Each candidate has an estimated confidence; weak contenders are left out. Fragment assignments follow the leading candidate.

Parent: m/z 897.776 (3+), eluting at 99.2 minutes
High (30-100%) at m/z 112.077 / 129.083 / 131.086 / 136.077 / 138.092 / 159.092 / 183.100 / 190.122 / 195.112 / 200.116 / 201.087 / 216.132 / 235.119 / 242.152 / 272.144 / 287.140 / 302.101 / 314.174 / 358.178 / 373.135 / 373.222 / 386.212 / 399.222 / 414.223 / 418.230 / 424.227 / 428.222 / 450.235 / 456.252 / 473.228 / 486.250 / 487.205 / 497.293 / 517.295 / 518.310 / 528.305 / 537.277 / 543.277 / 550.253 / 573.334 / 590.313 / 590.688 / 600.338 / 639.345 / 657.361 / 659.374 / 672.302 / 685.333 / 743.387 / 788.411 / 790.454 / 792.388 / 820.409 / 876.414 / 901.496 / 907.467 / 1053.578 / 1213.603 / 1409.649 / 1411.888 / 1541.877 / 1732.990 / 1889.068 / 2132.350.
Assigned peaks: 418.230 (y4) | 517.295 (y5 +V) | 659.374 (y7 +AA) | 788.411 (y8 +E) | 901.496 (y9 +I) | 820.409 (b7) | 685.333 (y14-NH3^2) | 136.077 (Imm-Y) | 159.092 (Imm-W)
Candidate: AYGWQTIEVEAGEDVAAIEAAVAEAK
Chance of being right: 60%
Other contenders: other 40%

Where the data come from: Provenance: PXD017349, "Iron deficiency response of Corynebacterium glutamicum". Source species: Corynebacterium glutamicum ATCC 13032. Experimental condition: strain: ATCC 13032; genotype: wild type; material: cells; medium: glucose minimal medium; time: late exponential phase; treatment: regular iron; dose: 36 µM iron. Digestion enzyme: trypsin. Measured on TripleTOF 6600.